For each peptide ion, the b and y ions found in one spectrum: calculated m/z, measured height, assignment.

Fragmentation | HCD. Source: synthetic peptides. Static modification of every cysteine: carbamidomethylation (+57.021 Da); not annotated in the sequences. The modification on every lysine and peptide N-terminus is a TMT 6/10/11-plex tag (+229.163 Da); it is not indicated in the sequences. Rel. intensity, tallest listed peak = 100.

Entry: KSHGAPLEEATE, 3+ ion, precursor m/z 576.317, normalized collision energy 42
148.0604 22 y1
249.1081 18 y2
337.7337 2 b2++
406.2632 10 b3++
434.7739 34 b4++
470.2924 100 b5++
518.8188 16 b6++
575.3608 28 b7++
587.4281 4 b1
639.8821 29 b8++
674.4601 2 b2
704.4034 12 b9++
739.9220 1 b10++
811.5190 3 b3
868.5405 4 b4
939.5776 7 b5

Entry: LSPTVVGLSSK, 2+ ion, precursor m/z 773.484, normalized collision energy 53
343.2543 100 b1
376.2757 20 y1
430.2863 58 b2
463.3078 12 y2
527.3391 4 b3
550.3398 13 y3
628.3867 24 b4
720.4453 7 y5
727.4551 10 b5
819.5137 3 y6
826.5236 3 b6
883.5450 2 b7

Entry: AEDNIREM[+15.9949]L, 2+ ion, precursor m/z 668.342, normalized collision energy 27
279.1373 12 y2
301.2073 17 b1
408.1799 5 y3
430.2499 16 b2
464.7561 31 b6++
529.2774 20 b7++
545.2769 100 b3
564.2810 5 y4
602.7951 23 b8++
772.4039 16 b5
791.4080 65 y6
906.4349 9 y7
1035.4775 9 y8

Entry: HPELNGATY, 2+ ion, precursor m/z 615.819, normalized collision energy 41
182.0812 20 y1
283.1288 12 y2
353.7079 13 b4++
367.2291 100 b1
410.7294 12 b5++
439.2401 19 b6++
464.2819 3 b2
593.3245 45 b3
706.4086 10 b4
820.4515 7 b5
877.4730 9 b6
948.5101 2 b7

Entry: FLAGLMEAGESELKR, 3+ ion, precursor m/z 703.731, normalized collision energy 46
175.1190 58 y1
323.2341 9 y3++
377.2386 87 b1
387.7554 3 y4++
431.2714 10 y5++
490.3227 46 b2
524.3034 3 y7++
559.8220 12 y8++
561.3598 34 b3
618.3813 100 b4
624.3433 3 y9++
645.4609 11 y3
689.8635 4 y10++
731.4653 70 b5
774.5035 3 y4
810.4349 4 y13++
861.5355 14 y5
862.5058 21 b6
990.5781 3 y6
991.5484 13 b7
1047.5996 14 y7
1062.5856 3 b8
1118.6367 20 y8
1247.6793 14 y9
1248.6495 7 b10
1378.7197 10 y10
1548.8253 8 y12
1619.8624 5 y13

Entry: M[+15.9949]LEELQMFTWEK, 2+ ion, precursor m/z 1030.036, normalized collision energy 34
376.2757 100 y1
377.2056 30 b1
490.2897 12 b2
505.3183 49 y2
619.3323 20 b3
691.3976 42 y3
748.3749 20 b4
792.4453 46 y4
861.4589 18 b5
939.5137 42 y5
989.5175 63 b6
1070.5542 34 y6
1120.5580 11 b7
1198.6128 28 y7
1267.6263 5 b8
1311.6969 13 y8
1440.7395 9 y9
1569.7821 5 y10
1682.8661 5 y11

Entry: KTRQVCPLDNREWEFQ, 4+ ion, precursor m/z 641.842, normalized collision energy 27
147.0764 57 y1
294.1448 27 y2
411.2497 5 b6+++
443.6006 3 b7+++
481.2953 9 b8+++
519.6376 16 b9+++
557.6519 2 b10+++
609.6856 3 b11+++
616.3709 3 b6++
652.6998 9 b12+++
714.7263 16 b13+++
757.7405 100 b14+++
778.9528 10 b9++
806.7632 64 b15+++
1008.4534 2 y7
1123.4803 2 y8

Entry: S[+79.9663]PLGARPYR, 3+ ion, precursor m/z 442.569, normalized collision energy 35
175.1190 26 y1
218.1212 6 y3++
296.1717 2 y4++
331.6903 5 y5++
338.1823 2 y2
360.2010 29 y6++
397.1686 34 b1
416.7430 6 y7++
435.2350 39 y3
446.2362 4 b6++
465.2694 100 y8++
494.2213 2 b2
576.2943 2 b8++
607.3054 4 b3
664.3268 3 b4
719.3947 1 y6

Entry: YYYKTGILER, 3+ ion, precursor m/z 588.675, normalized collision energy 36
175.1190 29 y1
304.1616 1 y2
393.2336 6 b1
417.2456 1 y3
523.3320 3 y7++
530.3297 1 y4
538.8127 5 b4++
556.2969 3 b2
587.3511 3 y5
589.3365 100 b5++
604.8636 4 y8++
617.8472 19 b6++
674.3893 19 b7++
686.3953 9 y9++
688.3988 4 y6
719.3602 2 b3
730.9313 12 b8++
795.4526 19 b9++

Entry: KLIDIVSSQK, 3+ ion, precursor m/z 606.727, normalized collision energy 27
294.2177 2 b1++
339.7028 4 y4++
350.7597 7 b2++
376.2757 14 y1
389.2370 3 y5++
407.3018 21 b3++
464.8152 100 b4++
504.3343 10 y2
521.3572 47 b5++
570.8915 89 b6++
591.3663 21 y3
614.4075 34 b7++
657.9235 9 b8++
678.3984 54 y4
721.9528 9 b9++
777.4668 15 y5
890.5508 30 y6
1005.5778 6 y7

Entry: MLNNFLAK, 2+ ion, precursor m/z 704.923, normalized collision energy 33
361.2107 100 b1
376.2757 75 y1
447.3128 68 y2
474.2948 51 b2
560.3969 42 y3
588.3377 33 b3
702.3806 39 b4
707.4653 34 y4
821.5082 26 y5
849.4490 32 b5
935.5512 35 y6
962.5331 30 b6
1033.5702 22 b7
1048.6353 32 y7

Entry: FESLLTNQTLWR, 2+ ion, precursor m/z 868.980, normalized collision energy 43
175.1190 82 y1
361.1983 22 y2
377.2386 47 b1
474.2823 12 y3
506.2812 64 b2
575.3300 13 y4
593.3132 81 b3
706.3973 100 b4
817.4315 9 y6
819.4814 46 b5
918.4792 18 y7
920.5291 29 b6
1031.5632 21 y8
1034.5720 15 b7
1162.6306 10 b8
1231.6793 19 y10
1360.7219 12 y11